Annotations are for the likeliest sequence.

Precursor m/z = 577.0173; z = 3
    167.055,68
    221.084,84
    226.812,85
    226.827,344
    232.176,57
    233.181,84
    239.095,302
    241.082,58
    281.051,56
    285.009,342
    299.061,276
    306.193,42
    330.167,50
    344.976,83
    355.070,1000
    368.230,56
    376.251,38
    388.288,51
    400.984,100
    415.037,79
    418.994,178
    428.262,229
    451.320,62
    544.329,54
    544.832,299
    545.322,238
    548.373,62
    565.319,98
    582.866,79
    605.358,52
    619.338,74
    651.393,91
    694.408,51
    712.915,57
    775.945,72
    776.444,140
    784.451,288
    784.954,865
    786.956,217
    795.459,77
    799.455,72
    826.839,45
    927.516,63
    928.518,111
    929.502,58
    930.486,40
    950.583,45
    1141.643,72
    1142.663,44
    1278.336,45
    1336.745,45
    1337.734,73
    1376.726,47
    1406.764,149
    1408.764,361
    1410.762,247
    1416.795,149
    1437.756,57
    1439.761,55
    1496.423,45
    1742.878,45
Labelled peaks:
y4: 428.262
y5: 565.319
b1: 376.251
b3: 619.338
b5 2+: 582.866
b6 2+: 651.393
Call: [+304.2071]-ANEIK[+304.2071]HPVGR
Estimated confidence: highly likely, 90%
Modified residues: a TMTpro tag on the N-terminus and a TMTpro tag on K5
Molecular formula: C64[13C]14H131N19[15N]4O20
Monoisotopic mass: 1728.0292 Da
Precursor error: +0.5 ppm
Matched intensity: 7%
Bond coverage: 4 of 9
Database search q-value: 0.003

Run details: Enzyme used for proteolysis: trypsin. Instrument | Orbitrap Fusion Lumos.